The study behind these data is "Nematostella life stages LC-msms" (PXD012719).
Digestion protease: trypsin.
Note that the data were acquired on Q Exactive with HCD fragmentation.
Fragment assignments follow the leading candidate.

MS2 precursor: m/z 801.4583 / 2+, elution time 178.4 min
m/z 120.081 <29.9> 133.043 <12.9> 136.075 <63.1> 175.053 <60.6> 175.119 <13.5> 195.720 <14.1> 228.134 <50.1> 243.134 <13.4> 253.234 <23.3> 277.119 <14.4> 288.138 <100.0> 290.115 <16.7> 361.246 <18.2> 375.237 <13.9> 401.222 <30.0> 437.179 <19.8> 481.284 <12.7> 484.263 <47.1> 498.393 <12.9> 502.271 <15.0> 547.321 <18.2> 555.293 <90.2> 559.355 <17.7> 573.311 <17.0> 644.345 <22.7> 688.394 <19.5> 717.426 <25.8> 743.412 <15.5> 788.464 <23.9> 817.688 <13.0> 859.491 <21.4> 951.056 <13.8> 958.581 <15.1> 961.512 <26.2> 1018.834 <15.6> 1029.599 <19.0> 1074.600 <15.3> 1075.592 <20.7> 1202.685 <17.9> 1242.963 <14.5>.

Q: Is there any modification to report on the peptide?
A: Affirmative: carbamylation on the N-terminus.

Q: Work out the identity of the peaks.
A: 175.05 b1 | 288.14 b2 | 361.25 y3 | 401.22 b3 | 484.26 b4-H2O | 502.27 b4 | 547.32 y4 | 555.29 b5-H2O | 573.31 b5 | 644.35 b6 | 717.43 y6 | 743.41 b7 | 788.46 y7 | 859.49 y8 | 958.58 y9 | 1029.60 y10

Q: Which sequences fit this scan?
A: {"[Carbamyl]-MLLTAAVAAGLWTIK": "90%"}

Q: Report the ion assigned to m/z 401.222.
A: mz=401.222; ion=b3; description=the first 3 residues (MLL), charge 1+

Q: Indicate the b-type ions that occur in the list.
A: b1, b2, b3, b4, b5, b6 and b7.

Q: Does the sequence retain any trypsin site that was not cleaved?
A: No site was missed.

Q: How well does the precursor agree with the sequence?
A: Theory gives m/z 801.4578; the error is then +0.6 ppm.